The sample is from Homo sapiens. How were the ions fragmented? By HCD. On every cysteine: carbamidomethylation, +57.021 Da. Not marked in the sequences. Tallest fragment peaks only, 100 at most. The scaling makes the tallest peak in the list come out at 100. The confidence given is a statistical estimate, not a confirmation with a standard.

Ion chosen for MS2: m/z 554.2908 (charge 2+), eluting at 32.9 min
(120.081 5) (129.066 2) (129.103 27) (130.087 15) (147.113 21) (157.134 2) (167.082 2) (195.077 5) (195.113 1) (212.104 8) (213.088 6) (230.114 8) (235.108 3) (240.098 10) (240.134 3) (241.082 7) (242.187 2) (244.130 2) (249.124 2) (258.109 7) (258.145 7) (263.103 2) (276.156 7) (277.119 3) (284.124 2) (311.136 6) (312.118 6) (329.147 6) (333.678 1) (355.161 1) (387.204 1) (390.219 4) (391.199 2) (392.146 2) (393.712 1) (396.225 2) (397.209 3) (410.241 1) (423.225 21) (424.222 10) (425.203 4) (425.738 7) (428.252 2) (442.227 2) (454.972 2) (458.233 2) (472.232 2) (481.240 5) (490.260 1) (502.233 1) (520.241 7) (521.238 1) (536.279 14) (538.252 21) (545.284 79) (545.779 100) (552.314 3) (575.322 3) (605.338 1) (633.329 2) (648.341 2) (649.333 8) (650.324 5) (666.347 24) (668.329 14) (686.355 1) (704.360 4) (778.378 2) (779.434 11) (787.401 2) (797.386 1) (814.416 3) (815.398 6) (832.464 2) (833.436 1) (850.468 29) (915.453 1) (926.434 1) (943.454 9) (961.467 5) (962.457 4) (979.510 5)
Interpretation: QEALKDFEK
Match confidence: very high
Modifications: none; Elemental formula: C49H78N12O17; Precursor error: +5.6 ppm; Bond coverage: 8 of 8; Precursor neutral mass: 1106.567 Da; Residues the ladder does not order: none
Identified fragments: 147.113 -> y1; 276.156 -> y2; 423.225 -> y3; 538.252 -> y4; 666.347 -> y5; 333.678 -> y5²⁺; 779.434 -> y6; 390.219 -> y6²⁺; 850.468 -> y7; 425.738 -> y7²⁺; 979.510 -> y8; 490.260 -> y8²⁺; 258.109 -> b2; 329.147 -> b3; 442.227 -> b4; 961.467 -> b8; 481.240 -> b8²⁺; 129.103 -> y1-H2O; 130.087 -> y1-NH3; 258.145 -> y2-H2O; 520.241 -> y4-H2O; 648.341 -> y5-H2O; 832.464 -> y7-H2O; 833.436 -> y7-NH3; 240.098 -> b2-H2O; 241.082 -> b2-NH3; 311.136 -> b3-H2O; 312.118 -> b3-NH3; 424.222 -> b4-H2O; 425.203 -> b4-NH3; 552.314 -> b5-H2O; 668.329 -> b6-NH3; 814.416 -> b7-H2O; 815.398 -> b7-NH3; 943.454 -> b8-H2O; 472.232 -> b8-H2O²⁺; 230.114 -> a2; 545.284 -> precursor-H2O²⁺; 545.779 -> precursor-NH3²⁺; 235.108 -> int DF-CO; 242.187 -> int LK; 244.130 -> int KD; 249.124 -> int FE-CO; 263.103 -> int DF; 277.119 -> int FE; 391.199 -> int KDF; 392.146 -> int DFE; 428.252 -> int ALKD; 120.081 -> immonium F